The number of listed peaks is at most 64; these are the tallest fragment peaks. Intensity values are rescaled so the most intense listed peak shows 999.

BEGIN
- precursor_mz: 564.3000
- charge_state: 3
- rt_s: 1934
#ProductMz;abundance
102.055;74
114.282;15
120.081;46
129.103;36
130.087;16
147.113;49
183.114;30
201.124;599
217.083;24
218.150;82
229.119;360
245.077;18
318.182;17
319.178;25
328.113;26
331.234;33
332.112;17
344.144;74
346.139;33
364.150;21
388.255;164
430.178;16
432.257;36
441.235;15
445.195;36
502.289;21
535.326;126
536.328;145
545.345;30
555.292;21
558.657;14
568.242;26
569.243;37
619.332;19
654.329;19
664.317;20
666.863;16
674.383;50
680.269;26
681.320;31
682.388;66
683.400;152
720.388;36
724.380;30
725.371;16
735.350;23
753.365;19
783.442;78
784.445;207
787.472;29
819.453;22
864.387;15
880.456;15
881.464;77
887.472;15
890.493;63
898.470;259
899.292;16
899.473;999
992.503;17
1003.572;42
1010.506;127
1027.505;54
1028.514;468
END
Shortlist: {"GSVDSEIIAVTNMAKR": "90%"}
Elemental formula: C70H123N21O25S; Monoisotopic mass: 1689.8720 Da; Precursor error: +3.7 ppm; Explained intensity: 6%; Backbone bonds with an ion: 7 of 15; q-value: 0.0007; From protein: UPF0288 protein MMP0154 (MMP0154, Q6M0W4); Location: 431-446
Interpreted peaks: imm. E at 102.055, y9++ at 502.289, y5+ at 619.332, y12++ at 666.863, y6+ at 720.388, y13++ at 724.380, y7+ at 819.453, y8+ at 890.493, y9+ at 1003.572
Likely interfering peptide: VEDTFFGLAK (2+, m/z 563.79): y1+ at 147.113, y2+ at 218.150, b2+ at 229.119, y3+ at 331.234, b3+ at 344.144, y4+ at 388.255, b4+ at 445.195, y5+ at 535.326, y6+ at 682.388, y7+ at 783.442, y8+ at 898.470, y9+ at 1027.505

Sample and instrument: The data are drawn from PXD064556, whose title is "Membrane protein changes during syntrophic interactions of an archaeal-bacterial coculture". Organisms in this study: Nitratidesulfovibrio vulgaris str. Hildenborough and Methanococcus maripaludis S2. The peptides come from proteins digested with trypsin. Instrument = Orbitrap Exploris 480; fragmentation = HCD.